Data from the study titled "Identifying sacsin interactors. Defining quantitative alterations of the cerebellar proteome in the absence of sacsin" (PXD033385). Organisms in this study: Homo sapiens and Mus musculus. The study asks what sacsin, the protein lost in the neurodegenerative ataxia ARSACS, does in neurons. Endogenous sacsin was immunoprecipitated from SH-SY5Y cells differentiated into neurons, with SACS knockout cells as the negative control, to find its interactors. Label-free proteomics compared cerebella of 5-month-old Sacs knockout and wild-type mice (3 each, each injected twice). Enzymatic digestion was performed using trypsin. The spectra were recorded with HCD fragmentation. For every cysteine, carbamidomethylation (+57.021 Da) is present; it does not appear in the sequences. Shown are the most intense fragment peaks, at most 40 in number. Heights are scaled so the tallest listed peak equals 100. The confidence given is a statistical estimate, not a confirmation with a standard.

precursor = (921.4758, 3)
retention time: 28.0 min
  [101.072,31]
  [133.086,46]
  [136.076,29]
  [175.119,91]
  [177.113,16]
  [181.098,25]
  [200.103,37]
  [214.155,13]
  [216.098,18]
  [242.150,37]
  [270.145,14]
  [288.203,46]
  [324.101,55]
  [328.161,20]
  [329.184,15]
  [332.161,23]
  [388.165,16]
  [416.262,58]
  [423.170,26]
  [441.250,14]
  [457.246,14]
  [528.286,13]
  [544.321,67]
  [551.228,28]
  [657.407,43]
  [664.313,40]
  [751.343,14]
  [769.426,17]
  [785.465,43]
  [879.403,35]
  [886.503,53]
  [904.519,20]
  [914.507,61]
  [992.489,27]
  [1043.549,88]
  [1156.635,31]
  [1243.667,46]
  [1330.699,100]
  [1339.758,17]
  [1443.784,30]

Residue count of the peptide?
A total of 23 residues.

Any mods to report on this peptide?
Nope.

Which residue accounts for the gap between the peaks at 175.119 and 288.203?
The interval measures 113.084 and matches leucine or isoleucine (L/I), residue mass 113.084.

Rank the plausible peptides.
YCVQLSQIQSQISALEEQLQQIR
Reliability: 0.98

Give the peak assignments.
y1 (175.12), y2 (288.20), y3 (416.26), y4 (544.32), y5 (657.41), y6 (785.47), y7 (914.51), y8 (1043.55), y9 (1156.64), b2 (324.10), b3 (423.17), b4 (551.23), b5 (664.31), b6 (751.34), b7 (879.40), b8 (992.49), y13-18(2+) (769.43), internal-QL-28 (214.16), internal-SQ (216.10), internal-QL (242.15), internal-QLS (329.18), internal-CVQ (388.17), immonium Q (101.07), immonium Y (136.08)

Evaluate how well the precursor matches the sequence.
The calculated m/z is 921.4762, so the error is -0.5 ppm.

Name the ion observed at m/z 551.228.
Ion: b4. m/z: 551.228. Corresponds to the first 4 residues (YCVQ), charge 1+.

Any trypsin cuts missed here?
No.